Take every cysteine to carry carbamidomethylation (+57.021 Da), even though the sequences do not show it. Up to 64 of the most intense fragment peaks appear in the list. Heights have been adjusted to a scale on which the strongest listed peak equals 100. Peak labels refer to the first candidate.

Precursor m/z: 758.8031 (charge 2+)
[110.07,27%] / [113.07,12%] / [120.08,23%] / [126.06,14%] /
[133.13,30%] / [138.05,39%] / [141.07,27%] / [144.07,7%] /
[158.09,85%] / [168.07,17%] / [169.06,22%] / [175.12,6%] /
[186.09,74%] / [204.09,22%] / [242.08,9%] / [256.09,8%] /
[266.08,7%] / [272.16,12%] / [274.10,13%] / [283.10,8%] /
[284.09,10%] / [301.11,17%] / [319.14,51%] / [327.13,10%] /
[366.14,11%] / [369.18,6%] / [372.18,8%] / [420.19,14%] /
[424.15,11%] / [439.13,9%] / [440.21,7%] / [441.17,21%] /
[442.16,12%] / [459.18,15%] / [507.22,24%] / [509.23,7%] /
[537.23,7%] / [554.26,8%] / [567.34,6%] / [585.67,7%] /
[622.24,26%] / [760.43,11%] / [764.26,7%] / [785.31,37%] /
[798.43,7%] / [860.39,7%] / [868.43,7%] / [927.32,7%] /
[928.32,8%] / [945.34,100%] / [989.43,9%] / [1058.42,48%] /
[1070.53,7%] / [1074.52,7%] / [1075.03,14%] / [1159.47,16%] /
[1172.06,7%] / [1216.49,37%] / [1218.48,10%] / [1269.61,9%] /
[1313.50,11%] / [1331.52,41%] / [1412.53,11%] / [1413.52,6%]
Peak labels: imm(H) = 110.07, a2 = 158.09, b2-NH3 = 169.06, b2 = 186.09, int. DGT-H2O = 256.09, int. GTI = 272.16, int. DGT = 274.10, b3-H2O = 283.10, b3-NH3 = 284.09, b3 = 301.11, y2 = 319.14, y3 = 420.19, int. CYD = 439.13, b5-H2O = 441.17, b5-NH3 = 442.16, b5 = 459.18, y4 = 507.22, b6-H2O = 554.26, y5 = 622.24, y6 = 785.31, y7-H2O = 927.32, y7-H2O isotope = 928.32, y7 = 945.34, y8 = 1058.42, y9 = 1159.47, y10 = 1216.49, y11-H2O = 1313.50, y11 = 1331.52
Sequence: NADGTICYDSTHY
Conf.: near certain, 99%
Modified residues: only the fixed ones | Theoretical neutral mass: 1515.5936 Da | Error: -1.3 ppm | Matched intensity: 65% | Cleavages seen: 10 of 12 | Source protein: Aldo-keto reductase family 1 member A1 (AKR1A1, P14550) | Protein positions: 128-140 | Species: Homo sapiens | Observed mass: 1515.592 Da

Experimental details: The sample was prepared from Homo sapiens. Sample details: extract: whole proteome; method: triplex SILAC (light/medium/heavy), basic reversed-phase fractionation, Q Exactive; silac mix: light lenalidomide 1 uM, medium lenalidomide 10 uM, heavy DMSO; fraction: 09. Peptide fragmentation: HCD.